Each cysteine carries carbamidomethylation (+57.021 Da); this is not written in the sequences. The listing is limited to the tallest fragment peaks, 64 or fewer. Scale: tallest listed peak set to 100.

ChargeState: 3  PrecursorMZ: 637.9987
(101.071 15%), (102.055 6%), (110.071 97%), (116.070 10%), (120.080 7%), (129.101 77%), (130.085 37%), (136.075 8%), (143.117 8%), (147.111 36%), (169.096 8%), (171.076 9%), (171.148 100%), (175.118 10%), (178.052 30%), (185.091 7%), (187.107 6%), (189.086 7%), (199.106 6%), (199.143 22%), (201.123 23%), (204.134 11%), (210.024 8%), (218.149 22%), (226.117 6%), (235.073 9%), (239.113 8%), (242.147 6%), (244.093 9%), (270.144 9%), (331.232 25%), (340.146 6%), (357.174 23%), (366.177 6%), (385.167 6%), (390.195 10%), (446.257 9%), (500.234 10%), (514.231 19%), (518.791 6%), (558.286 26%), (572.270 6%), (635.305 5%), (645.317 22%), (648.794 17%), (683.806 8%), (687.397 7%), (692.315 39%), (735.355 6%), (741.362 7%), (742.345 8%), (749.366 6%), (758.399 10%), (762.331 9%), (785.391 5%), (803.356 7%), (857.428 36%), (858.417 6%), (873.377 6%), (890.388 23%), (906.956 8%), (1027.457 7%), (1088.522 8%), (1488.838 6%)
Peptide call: VVSPERYEQHLQDLAK - almost certain, 99%
Mods: none; Molecular formula: C84H134N24O27; Intensity explained: 59%; Protein: Probable cytochrome c oxidase subunit 2 (ctaC, Q9X814); Residues: 279-294; Species: Streptomyces coelicolor
Marked peaks:
- 147.111: y1
- 218.149: y2
- 331.232: y3
- 446.257: y4
- 687.397: y6
- 857.428: y14++
- 906.956: y15++
- 199.143: b2
- 1088.522: b9
- 129.101: y1-H2O
- 130.085: y1-NH3
- 201.123: y2-NH3
- 171.148: a2
- 169.096: int VS-H2O
- 185.091: int SP
- 187.107: int VS
- 242.147: int LQ
- 244.093: int QD
- 357.174: int LQD
- 803.356: int PERYEQ
- 101.071: Q immonium
- 102.055: E immonium
- 110.071: H immonium
- 136.075: Y immonium

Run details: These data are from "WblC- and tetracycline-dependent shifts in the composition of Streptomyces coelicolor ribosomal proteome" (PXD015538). Source organism: Streptomyces coelicolor A3(2). Recorded for this sample: strain: A3(2); material: 70S ribosome fraction; genotype: wblC deletion mutant; treatment: tetracycline; dose: 0.25 µg/ml; time: 2 h. The peptides result from digestion with trypsin. These are HCD spectra acquired on Q Exactive.